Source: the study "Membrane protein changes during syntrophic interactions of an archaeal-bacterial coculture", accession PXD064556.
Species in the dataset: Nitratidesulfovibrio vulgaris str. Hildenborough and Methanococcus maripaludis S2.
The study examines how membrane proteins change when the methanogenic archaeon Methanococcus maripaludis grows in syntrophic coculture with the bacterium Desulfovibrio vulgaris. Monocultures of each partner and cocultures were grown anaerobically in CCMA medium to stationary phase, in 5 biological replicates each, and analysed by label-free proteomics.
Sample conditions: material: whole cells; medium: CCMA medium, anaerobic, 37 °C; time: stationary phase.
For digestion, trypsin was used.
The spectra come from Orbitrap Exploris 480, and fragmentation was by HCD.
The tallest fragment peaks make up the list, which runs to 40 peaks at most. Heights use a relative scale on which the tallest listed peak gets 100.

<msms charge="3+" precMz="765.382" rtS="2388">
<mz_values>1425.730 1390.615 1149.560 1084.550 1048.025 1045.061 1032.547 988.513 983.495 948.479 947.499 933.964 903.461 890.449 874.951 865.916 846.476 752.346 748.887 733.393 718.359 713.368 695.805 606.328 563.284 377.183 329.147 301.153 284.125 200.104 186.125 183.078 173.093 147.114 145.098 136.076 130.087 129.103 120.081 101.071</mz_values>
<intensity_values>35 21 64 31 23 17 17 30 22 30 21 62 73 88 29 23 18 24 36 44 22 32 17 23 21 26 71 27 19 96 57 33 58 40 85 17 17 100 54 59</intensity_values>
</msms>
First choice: AQEVSPADAPMLHAMVDELAAK (prob. 0.90)
Mods: none
Molecular formula: C98H160N26O33S2
Theoretical neutral mass: 2293.1083 Da
Explained intensity: 57%
Bonds covered: 10 of 21
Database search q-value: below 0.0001
Source protein: Protease HtpX homolog (htpX, Q728V8)
Neutral mass: 2293.124 Da
Order taken from the database: A1-Q2, P6-D8, P10-L12, A14-L19
Fragment annotation:
147.114	y1
145.098	y3²⁺
947.499	y9
1084.550	y10
1425.730	y13
713.368	y13²⁺
748.887	y14²⁺
890.449	y17²⁺
933.964	y18²⁺
983.495	y19²⁺
1048.025	y20²⁺
200.104	b2
329.147	b3
129.103	y1-H2O
130.087	y1-NH3
183.078	b2-NH3
301.153	a3
284.125	int(PAD)
101.071	imm(Q)